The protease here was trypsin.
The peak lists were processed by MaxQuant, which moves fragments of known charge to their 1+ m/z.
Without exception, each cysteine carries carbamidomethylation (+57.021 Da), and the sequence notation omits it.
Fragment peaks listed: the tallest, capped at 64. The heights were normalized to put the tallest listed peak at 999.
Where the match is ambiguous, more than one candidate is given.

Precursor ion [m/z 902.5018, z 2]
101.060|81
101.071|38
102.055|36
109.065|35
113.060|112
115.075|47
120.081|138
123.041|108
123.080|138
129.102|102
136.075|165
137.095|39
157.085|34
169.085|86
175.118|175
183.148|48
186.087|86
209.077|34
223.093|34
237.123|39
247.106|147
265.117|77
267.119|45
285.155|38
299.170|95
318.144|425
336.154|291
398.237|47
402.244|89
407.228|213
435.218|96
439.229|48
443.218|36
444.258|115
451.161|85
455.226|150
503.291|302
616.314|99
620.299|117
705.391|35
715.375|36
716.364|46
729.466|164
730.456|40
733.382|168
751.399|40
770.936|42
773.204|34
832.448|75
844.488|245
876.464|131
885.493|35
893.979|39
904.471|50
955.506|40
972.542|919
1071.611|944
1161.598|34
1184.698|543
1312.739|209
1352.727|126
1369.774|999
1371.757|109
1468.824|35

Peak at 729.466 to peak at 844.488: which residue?
Delta = 115.022; match: aspartate (D) (residue mass 115.027).

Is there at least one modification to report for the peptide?
None.

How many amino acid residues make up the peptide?
The peptide is 16 residues long.

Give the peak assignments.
{"101.071": "Imm-Q", "136.075": "Imm-Y", "175.118": "y1+", "186.087": "int GQ", "237.123": "a2+", "247.106": "b2-H2O+", "265.117": "b2+", "285.155": "int VGQ", "299.170": "int GQL", "318.144": "b3-H2O+", "336.154": "b3+", "398.237": "int VGQL", "402.244": "y3+", "407.228": "a4+", "435.218": "b4+", "503.291": "y4+", "620.299": "b6+", "705.391": "a7+", "715.375": "b7-H2O+", "716.364": "b7-NH3+", "729.466": "y6+", "733.382": "b7+", "832.448": "b8+", "844.488": "y7+", "893.979": "prec-NH3++", "955.506": "y8-NH3+", "972.542": "y8+", "1071.611": "y9+", "1184.698": "y10+", "1312.739": "y11+", "1352.727": "y12-NH3+", "1369.774": "y12+", "1468.824": "y13+"}

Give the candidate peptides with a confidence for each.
{"YTAVGQLVQDLLTQVR": "confident"}

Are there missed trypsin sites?
Missed cleavages: none.